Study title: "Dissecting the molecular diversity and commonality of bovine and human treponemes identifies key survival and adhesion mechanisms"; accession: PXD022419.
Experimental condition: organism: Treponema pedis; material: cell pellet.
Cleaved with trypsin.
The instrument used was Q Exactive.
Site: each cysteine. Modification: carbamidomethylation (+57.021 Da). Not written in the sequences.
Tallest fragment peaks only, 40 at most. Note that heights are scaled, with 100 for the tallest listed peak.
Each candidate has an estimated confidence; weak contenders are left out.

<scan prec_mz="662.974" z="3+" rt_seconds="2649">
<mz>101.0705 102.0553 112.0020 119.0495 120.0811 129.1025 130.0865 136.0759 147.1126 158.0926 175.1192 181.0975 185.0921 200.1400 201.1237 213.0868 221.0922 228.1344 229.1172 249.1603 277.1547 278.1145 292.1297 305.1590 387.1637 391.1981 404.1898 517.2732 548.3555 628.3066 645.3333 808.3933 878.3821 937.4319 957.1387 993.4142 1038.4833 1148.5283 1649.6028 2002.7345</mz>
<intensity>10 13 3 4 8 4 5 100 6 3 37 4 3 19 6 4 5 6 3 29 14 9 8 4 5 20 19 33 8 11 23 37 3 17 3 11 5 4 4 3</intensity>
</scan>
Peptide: LYNISDDQTEYQINDR (confidence 0.99)
PTMs: none | Molecular formula: C84H127N23O33 | Explained intensity: 83% | Bond coverage: 9 of 15 | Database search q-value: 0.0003 | Order not shown by the fragments: L1-Y2, I4-Q8, N14-D15
Identified fragments:
101.0705 → imm Q
102.0553 → imm E
136.0759 → imm Y
158.0926 → y1-NH3
175.1192 → y1
200.1400 → int(NI-CO)
201.1237 → int(IS)
228.1344 → int(NI)
249.1603 → a2
277.1547 → b2
278.1145 → int(YN)
292.1297 → int(YQ)
387.1637 → y3-NH3
391.1981 → b3
404.1898 → y3
517.2732 → y4
628.3066 → y5-NH3
645.3333 → y5
808.3933 → y6
937.4319 → y7
1038.4833 → y8
1148.5283 → y9-H2O